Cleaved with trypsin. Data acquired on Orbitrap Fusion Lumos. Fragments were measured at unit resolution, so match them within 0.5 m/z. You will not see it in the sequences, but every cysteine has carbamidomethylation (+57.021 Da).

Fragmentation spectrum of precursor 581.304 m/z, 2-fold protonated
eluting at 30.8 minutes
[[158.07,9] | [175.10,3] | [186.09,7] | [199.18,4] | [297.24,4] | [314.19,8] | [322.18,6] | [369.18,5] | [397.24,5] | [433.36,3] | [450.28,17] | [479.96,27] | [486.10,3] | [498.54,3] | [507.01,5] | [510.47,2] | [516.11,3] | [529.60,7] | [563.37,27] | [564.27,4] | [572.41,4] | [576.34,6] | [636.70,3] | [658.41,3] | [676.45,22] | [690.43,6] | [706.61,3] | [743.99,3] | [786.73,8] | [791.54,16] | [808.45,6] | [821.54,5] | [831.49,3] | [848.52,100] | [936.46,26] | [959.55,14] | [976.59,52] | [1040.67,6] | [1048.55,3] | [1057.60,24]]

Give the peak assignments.
| m/z | ion |
|---|---|
| 158.07 | a2 or y1-NH3 |
| 175.10 | y1 |
| 186.09 | b2 |
| 297.24 | b3-NH3 |
| 314.19 | b3 |
| 322.18 | y2 |
| 450.28 | y3 |
| 479.96 | y8-H2O(2+) |
| 486.10 | b5 |
| 563.37 | y4 |
| 564.27 | y4 13C |
| 572.41 | parent-H2O(2+) |
| 658.41 | y5-H2O |
| 676.45 | y5 |
| 791.54 | y6 |
| 831.49 | y7-NH3 |
| 848.52 | y7 |
| 959.55 | y8-NH3 or a9 |
| 976.59 | y8 |

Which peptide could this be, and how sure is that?
NAQGDIIQFR (prob. 99%)

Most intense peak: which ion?
The peak at m/z 848.52 belongs to y7, i.e. the last 7 residues (GDIIQFR), charge 1+.

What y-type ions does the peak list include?
y1, y2, y3, y4, y5, y6, y7 and y8.